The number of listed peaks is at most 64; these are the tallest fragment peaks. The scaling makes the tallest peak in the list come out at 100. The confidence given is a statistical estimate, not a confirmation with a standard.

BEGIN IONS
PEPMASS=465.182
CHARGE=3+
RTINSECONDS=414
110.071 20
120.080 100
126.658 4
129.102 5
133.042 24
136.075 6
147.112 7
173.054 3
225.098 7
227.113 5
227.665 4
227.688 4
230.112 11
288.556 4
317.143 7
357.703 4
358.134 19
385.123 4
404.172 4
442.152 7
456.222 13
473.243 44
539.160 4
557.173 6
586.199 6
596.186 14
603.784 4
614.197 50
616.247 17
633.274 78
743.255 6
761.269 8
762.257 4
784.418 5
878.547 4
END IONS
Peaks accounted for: y2 +PN (230.112), y4 +SR (473.243), y5 +C[Carbamidomethyl] (633.274), y5^2 (317.143), b2 +HS (225.098), b3 +C[Carbamidomethyl] (385.123), b4 +G (442.152), b5 +D (557.173), b6 +G (614.197), b7 +F (761.269), y4-NH3 (456.222), y5-NH3 (616.247), b5-H2O (539.160), b6-H2O (596.186), b7-H2O (743.255), a6 (586.199), int(GD) (173.054), int(C[Carbamidomethyl]SR) (404.172), Imm-H (110.071), Imm-F (120.080), Imm-C(cam) (133.042)
Suggested sequence: HSC[Carbamidomethyl]GDGFC[Carbamidomethyl]SRPN (confidence 99%)
Modifications: carbamidomethylation on C3 and carbamidomethylation on C8
Chemical formula: C54H80N20O20S2
Calculated monoisotopic mass: 1392.5299 Da
Bond coverage: 8 of 11
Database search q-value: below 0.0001
Source protein: Fibrillin-1 (FBN1, P35555)
Residues: 87-98
Protein's organism: Homo sapiens
Termini: one end was not made by the enzyme
Stretches of unproven order: H1-S2, S9-R10, P11-N12

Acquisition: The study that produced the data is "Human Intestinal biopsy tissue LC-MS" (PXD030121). Source organism: Homo sapiens. Proteomic analysis of colon biopsy tissue from ulcerative colitis patients, comparing responders and non-responders to infliximab, and severe versus mild disease without infliximab history. The aim is to identify candidate drug targets and predictors of non-response to infliximab. The sample: material: colon biopsy tissue; clinical group: severe ulcerative colitis; treatment: none (no infliximab history). Proteins were digested with trypsin. How were the spectra acquired? On Orbitrap Exploris 480, using HCD.